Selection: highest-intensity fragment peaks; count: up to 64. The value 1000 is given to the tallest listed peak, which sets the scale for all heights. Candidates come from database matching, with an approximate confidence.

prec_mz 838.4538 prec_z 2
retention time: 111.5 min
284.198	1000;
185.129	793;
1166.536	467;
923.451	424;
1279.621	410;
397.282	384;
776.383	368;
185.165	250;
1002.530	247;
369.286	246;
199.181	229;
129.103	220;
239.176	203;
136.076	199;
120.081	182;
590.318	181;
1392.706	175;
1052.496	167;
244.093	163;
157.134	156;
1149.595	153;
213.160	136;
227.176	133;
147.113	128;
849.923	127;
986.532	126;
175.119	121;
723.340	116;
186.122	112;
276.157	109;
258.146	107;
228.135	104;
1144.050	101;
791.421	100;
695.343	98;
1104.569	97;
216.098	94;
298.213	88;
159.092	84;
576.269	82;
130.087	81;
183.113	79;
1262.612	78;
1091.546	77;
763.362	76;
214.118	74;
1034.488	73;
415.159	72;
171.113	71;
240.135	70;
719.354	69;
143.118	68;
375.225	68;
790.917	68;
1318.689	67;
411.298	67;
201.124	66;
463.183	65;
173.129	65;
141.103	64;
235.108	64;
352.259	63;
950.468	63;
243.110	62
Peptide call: IAVILNEFGEGSAVEK (prob. 99%)
Elemental formula: C75H122N18O25
Theoretical neutral mass: 1674.8829 Da
Intensity explained: 69%
Cleavages seen: 12 of 15
Precursor neutral mass: 1674.893 Da
Order not fixed by the main ion series: I1-A2, G11-A13
Assignments: b3+ (284.198), b2+ (185.129), y11+ (1166.536), y9+ (923.451), y12+ (1279.621), b4+ (397.282), y8+ (776.383), internal VI-CO (185.165), a4+ (369.286), internal IL-CO (199.181), y1-H2O+ (129.103), immonium F (120.081), y6+ (590.318), y13+ (1392.706), y10+ (1052.496), internal NE (244.093), a2+ (157.134), internal VI (213.160), internal IL (227.176), y1+ (147.113), y2+ (276.157), y2-H2O+ (258.146), internal LN (228.135), internal GSA (216.098), y1-NH3+ (130.087), y10-H2O+ (1034.488), internal AV (171.113), y7+ (719.354), internal AV-CO (143.118), y3+ (375.225), internal EFGE (463.183)

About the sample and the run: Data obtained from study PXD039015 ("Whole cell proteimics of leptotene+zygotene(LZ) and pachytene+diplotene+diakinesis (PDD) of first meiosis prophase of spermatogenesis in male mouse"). The biological material was derived from Mus musculus. The digestion used trypsin. Spectra were recorded on Q Exactive Plus using HCD fragmentation.